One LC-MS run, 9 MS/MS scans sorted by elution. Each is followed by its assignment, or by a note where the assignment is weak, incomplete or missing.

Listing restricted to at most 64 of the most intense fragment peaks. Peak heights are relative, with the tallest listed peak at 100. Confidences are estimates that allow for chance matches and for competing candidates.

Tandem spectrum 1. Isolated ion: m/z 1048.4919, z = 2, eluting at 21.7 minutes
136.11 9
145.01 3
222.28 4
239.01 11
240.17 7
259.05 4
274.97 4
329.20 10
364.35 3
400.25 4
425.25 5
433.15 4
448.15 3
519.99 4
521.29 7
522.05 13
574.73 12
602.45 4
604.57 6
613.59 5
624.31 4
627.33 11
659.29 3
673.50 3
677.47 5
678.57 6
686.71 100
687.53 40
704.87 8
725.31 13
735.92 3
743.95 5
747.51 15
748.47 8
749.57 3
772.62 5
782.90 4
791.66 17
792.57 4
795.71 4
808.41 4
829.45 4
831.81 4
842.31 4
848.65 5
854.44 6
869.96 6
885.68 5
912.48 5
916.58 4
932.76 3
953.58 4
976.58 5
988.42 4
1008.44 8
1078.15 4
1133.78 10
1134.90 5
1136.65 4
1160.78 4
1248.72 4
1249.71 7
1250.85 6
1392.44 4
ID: unidentified

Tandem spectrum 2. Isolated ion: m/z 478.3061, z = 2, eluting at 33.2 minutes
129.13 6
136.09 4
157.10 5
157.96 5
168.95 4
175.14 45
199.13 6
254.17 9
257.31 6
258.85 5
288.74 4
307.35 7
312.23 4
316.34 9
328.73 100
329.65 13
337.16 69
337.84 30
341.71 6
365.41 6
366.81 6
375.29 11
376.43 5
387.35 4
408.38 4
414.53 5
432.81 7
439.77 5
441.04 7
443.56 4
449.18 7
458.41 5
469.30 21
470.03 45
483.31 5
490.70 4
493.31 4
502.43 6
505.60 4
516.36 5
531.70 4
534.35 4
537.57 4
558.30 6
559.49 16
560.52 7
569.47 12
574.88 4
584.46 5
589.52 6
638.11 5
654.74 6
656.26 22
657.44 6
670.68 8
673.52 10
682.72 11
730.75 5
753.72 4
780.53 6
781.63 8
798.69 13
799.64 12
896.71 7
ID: REVLAIVR, moderate, 80%
Interpreted peaks: a1 129.13; y1 175.14; y2-NH3 257.31; y3 387.35; y4 458.41; parent-H2O^2+ 469.30; b5 569.47; y6 670.68; b6 682.72

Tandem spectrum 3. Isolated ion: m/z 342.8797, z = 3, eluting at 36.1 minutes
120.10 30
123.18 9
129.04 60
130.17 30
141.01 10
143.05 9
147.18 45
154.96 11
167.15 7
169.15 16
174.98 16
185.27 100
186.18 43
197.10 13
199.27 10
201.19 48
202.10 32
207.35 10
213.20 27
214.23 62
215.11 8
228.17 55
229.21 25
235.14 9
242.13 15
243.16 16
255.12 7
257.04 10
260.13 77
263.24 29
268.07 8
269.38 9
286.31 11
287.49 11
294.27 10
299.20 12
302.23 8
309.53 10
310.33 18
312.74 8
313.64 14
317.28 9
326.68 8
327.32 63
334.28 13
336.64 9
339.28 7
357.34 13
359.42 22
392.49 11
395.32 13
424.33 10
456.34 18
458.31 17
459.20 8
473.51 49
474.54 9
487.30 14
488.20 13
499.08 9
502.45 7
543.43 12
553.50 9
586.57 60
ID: unidentified

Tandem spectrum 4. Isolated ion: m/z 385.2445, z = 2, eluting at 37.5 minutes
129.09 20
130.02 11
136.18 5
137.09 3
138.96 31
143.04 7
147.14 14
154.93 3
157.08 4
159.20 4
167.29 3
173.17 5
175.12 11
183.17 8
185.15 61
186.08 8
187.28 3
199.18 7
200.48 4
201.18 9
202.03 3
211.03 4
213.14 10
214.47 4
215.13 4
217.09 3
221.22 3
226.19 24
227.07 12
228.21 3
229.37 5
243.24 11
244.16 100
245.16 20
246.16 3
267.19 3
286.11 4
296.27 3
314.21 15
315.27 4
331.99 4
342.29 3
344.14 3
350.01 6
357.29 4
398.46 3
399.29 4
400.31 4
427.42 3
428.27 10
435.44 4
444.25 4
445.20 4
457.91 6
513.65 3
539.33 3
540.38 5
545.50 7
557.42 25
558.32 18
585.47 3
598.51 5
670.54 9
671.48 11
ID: VLEALPK, high, 95%
Precursor mass error: -0.1 ppm
Bonds covered: 6 of 6
Protein: Tryptophan synthase alpha chain (trpA, A9VWE9)
Interpreted peaks: y1-H2O 129.09; y1 147.14; a2 185.15; b2 213.14; y2-H2O 226.19; y2 244.16; a3 314.21; b3 342.29; y3 357.29; y4 428.27; y5-H2O 539.33; y5 557.42; y6 670.54

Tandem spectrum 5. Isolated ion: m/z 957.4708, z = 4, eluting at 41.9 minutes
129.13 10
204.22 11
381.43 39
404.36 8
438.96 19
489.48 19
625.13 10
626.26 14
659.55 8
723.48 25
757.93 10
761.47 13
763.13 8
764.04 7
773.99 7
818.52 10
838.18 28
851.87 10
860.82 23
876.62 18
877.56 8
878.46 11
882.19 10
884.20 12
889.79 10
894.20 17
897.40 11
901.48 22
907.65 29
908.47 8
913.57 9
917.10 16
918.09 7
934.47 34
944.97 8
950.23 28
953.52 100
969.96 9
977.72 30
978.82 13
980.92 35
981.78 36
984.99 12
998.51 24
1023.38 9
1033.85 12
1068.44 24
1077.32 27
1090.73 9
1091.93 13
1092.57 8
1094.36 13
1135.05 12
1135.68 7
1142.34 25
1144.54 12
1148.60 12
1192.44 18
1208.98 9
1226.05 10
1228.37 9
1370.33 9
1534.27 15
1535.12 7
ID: unidentified

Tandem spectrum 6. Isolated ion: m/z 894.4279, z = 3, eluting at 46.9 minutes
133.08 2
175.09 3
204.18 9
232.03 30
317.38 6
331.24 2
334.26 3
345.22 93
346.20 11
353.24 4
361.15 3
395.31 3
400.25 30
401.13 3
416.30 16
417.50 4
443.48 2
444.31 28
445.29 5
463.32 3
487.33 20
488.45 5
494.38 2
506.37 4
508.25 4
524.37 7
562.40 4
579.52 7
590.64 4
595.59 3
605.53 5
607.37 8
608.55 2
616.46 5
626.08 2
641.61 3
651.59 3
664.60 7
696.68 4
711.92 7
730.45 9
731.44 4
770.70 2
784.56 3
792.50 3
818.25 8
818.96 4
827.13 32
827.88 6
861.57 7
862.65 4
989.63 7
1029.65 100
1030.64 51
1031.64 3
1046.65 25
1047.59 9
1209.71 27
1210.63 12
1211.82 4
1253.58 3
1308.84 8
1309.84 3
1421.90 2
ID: no reliable match

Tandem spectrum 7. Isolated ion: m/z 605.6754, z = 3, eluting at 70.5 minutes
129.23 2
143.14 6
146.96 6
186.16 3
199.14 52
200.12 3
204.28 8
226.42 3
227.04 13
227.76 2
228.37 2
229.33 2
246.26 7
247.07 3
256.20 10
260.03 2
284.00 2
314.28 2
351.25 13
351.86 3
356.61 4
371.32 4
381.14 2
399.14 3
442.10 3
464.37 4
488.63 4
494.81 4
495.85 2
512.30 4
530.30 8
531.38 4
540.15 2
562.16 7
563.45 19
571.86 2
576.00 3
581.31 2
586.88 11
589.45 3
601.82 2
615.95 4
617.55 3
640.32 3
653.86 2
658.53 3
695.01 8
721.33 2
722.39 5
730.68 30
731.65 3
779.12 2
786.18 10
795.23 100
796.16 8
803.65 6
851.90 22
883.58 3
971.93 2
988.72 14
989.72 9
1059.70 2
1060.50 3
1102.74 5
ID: unidentified

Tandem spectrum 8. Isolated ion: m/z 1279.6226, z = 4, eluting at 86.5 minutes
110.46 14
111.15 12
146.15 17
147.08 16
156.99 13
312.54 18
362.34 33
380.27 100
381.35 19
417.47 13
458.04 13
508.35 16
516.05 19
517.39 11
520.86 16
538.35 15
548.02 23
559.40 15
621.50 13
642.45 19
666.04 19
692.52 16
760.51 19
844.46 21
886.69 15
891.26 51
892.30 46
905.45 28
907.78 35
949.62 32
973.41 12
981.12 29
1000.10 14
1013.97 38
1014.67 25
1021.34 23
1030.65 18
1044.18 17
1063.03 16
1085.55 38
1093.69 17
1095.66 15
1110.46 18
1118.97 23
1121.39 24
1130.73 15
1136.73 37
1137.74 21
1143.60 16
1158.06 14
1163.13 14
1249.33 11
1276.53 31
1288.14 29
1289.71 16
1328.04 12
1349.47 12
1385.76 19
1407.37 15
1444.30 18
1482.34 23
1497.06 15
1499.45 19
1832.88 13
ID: none found

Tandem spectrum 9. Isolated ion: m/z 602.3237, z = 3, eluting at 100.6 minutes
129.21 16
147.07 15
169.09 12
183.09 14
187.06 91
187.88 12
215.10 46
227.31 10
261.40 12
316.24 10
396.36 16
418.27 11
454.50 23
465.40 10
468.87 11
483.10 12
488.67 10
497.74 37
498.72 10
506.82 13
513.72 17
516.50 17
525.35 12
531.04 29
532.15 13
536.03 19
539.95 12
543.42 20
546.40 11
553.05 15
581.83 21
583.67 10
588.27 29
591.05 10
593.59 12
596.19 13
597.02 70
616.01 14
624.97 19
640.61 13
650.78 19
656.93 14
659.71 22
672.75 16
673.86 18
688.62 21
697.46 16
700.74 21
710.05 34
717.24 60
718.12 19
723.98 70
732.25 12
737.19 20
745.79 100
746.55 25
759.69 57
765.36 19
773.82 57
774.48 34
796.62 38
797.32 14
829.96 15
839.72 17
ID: no peptide assigned

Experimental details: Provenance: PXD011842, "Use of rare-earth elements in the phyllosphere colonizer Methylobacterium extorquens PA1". The material is from Methylorubrum extorquens PA1. Experimental condition: strain: PA1; material: bacterial cells. Protein digestion was performed with trypsin. The fragmentation method was HCD, and the measurements were made on Orbitrap Fusion. Fragment m/z values are accurate only to about 0.5.